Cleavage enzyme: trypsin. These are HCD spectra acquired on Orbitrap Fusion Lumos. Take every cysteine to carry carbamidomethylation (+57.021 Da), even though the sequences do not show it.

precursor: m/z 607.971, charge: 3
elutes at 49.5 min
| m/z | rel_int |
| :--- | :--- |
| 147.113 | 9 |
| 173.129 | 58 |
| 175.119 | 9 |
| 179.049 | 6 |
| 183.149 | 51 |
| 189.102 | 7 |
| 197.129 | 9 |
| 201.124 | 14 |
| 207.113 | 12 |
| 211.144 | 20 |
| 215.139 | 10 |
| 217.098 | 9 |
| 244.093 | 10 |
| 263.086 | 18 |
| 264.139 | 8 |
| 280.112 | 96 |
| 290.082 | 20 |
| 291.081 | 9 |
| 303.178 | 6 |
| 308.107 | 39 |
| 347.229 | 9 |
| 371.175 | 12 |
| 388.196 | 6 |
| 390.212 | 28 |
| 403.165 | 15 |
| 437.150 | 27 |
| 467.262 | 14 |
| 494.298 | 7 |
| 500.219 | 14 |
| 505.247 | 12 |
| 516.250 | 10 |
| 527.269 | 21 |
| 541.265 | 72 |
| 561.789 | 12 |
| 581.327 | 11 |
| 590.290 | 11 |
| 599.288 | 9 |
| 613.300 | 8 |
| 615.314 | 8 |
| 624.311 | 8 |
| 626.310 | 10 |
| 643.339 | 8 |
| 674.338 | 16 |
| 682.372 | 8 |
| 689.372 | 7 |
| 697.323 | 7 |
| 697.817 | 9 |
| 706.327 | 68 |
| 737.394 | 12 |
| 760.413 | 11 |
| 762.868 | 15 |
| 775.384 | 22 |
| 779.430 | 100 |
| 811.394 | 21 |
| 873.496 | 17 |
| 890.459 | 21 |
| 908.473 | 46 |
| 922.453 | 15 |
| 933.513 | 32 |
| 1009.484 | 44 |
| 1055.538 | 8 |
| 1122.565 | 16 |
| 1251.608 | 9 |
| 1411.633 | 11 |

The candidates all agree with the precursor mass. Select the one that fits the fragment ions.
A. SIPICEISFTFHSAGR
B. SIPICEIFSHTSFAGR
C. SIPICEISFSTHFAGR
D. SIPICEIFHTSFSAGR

A, that is, SIPICEISFTFHSAGR.

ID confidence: almost certain, 99%
Annotation: a2 173.129; y1 175.119; b2 201.124; y5^2 264.139; y3 303.178; internal PIC 371.175; y7^2 388.196; y4 390.212; internal ICE 403.165; internal PICE 500.219; y9^2 505.247; internal ICEI 516.250; y5 527.269; y14^3 541.265; y10^2 561.789; internal PICEI 613.300; y11^2 626.310; y6 674.338; y12-H2O^2 697.323; y12-NH3^2 697.817; y12^2 706.327; y13^2 762.868; y7 775.384; y14^2 811.394; y8 922.453; y9 1009.484; y10 1122.565; y11 1251.608; y12 1411.633